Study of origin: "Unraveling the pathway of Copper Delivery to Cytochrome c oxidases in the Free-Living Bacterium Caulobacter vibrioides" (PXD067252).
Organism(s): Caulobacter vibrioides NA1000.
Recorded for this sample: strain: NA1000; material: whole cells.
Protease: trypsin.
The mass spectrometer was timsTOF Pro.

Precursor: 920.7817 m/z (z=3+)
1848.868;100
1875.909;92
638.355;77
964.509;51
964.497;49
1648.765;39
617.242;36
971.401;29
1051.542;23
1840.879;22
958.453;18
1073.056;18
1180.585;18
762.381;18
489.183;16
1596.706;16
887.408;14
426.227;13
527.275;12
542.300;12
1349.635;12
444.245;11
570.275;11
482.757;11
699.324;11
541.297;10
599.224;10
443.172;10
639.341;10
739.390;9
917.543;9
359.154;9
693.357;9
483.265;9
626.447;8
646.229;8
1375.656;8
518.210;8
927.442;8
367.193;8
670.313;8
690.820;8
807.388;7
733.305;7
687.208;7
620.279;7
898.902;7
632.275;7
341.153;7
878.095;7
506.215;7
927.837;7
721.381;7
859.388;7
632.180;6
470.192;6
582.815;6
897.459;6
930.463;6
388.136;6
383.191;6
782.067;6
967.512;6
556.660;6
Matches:
1) EEETQPAGEPVAASEAISPQTPPPEAK: strong, 90%
Monoisotopic mass: 2759.3137 Da | Protein: 3-methylmercaptopropionyl-CoA ligase (CCNA_00970, A0A0H3C895) | Protein positions: 599-625 | Organism: Caulobacter vibrioides | Observed mass: 2759.323 Da | Residues whose order the peaks leave open: P6-E9, P10-A16, P19-Q20, P24-K27
Marked peaks: internal-ETQ = 359.154 | internal-GEPV = 383.191 | b3 = 388.136 | y4 = 444.245 | y9(2+) = 482.757 | b4 = 489.183 | y5 = 541.297 | y11(2+) = 582.815 | b5-H2O = 599.224 | b5 = 617.242 | y6 = 638.355 | y7-H2O = 721.381 | y7 = 739.390 | y9 = 964.509 | b9 = 971.401 | y10 = 1051.542 | b16 = 1596.706